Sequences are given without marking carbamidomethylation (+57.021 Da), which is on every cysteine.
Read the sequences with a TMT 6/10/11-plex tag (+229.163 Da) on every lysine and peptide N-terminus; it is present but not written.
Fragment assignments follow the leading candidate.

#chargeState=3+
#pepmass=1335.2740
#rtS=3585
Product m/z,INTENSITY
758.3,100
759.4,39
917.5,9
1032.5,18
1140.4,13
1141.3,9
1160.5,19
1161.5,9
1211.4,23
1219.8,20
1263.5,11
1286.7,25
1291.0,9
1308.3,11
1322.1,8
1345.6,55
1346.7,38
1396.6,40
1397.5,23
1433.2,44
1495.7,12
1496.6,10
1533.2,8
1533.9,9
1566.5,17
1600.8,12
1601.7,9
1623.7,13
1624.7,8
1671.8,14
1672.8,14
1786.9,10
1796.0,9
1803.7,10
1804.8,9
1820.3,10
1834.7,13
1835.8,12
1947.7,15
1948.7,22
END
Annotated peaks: y_6 758.3; y_9 +NST(ph) 1140.4; y_10 +A 1211.4; y_12 +AN 1396.6; y_13 +V 1495.7; y_15 +GA 1623.7; b_7 917.5; b_8 +D 1032.5; b_10 +GA 1160.5; b_12 +GQ 1345.6; b_15 +PSA 1600.8; b_16 +A 1671.8; b_17 +Y 1834.7; b_23^2 1219.8; b_30^2 1533.2; y_6 isotope 759.4; y_9 isotope 1141.3; b_10 isotope 1161.5; b_12 isotope 1346.7; y_12 isotope 1397.5; y_13 isotope 1496.6; b_15 isotope 1601.7; y_15 isotope 1624.7; b_16 isotope 1672.8; b_17 isotope 1835.8
Likeliest peptide: GQPGNAYDGAGQPSAAYLSMSQGAVANANST(ph)PPPYER
Probability correct: 70%
Next best: GQPGNAYDGAGQPSAAYLSMSQGAVANANS(ph)TPPPYER 15%; something unlisted 15%
Protein match: RNA-binding protein 14 (RBM14, Q96PK6) | Protein's organism: Homo sapiens

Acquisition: The material is from Homo sapiens. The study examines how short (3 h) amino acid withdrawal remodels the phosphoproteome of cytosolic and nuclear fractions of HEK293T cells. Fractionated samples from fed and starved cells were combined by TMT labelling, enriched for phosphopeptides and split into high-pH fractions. Experimental condition: strain: HEK293T; material: cells; extract: phosphopeptide enrichment (Fe-NTA); fraction: 6. Digestion of the proteins employed trypsin. The spectra come from Orbitrap Fusion Lumos, and fragmentation was by CID. Low-resolution MS/MS; allow 0.5 m/z on fragment masses.